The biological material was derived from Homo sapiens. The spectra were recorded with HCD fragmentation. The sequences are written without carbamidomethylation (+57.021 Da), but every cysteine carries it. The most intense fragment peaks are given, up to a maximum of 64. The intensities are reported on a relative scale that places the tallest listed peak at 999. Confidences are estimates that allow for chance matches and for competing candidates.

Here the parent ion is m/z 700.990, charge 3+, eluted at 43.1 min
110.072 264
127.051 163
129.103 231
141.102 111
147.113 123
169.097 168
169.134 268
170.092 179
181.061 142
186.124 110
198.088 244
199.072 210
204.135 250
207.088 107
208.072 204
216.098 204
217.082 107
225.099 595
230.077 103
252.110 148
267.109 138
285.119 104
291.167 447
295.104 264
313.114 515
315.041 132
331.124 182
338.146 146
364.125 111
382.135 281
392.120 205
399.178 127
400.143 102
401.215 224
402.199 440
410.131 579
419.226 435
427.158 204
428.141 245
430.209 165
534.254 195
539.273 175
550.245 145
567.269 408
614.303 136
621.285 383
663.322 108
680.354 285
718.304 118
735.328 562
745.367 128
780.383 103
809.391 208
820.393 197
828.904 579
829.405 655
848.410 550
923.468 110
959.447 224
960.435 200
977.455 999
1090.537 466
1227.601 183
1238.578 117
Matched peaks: 977.455 (y9) | 829.405 (y15^2 13C) | 828.904 (y15^2) | 735.328 (y7) | 848.410 (y8) | 313.114 (b4-18) | 1090.537 (y10) | 291.167 (y3) | 402.199 (y4-17) | 419.226 (y4) | 567.269 (internal PAFNH) | 621.285 (y6) | 680.354 (internal PAFNHI) | 110.072 (H immonium) | 204.135 (y2) | 428.141 (b5-17) | 198.088 (b3-18) | 129.103 (y1-18) | 401.215 (y4-18) | 959.447 (y9-18) | 199.072 (internal TD-18) | 216.098 (b3) | 427.158 (b5-18) | 960.435 (y9-17) | 820.393 (y15-17^2) | 534.254 (y5) | 1227.601 (y11) | 331.124 (b4) | 169.097 (internal PA) | 430.209 (internal NPAF) | 252.110 (internal NH) | 614.303 (y11^2) | 399.178 (internal FNH) | 147.113 (y1) | 718.304 (y7-17) | 141.102 (internal PA-28) | 186.124 (y2-18) | 217.082 (internal TD) | 780.383 (y14^2) | 230.077 (internal DN)
Best match: GGTDNPAFNHIELNSDQSGK (confidence 0.99)
Mods: none; Elemental formula: C87H133N27O34; Monoisotopic mass: 2099.9508 Da; Backbone bonds with an ion: 15 of 19; Source protein: Sodium-coupled monocarboxylate transporter 1 (SLC5A8, Q8N695); Measured neutral mass: 2099.948 Da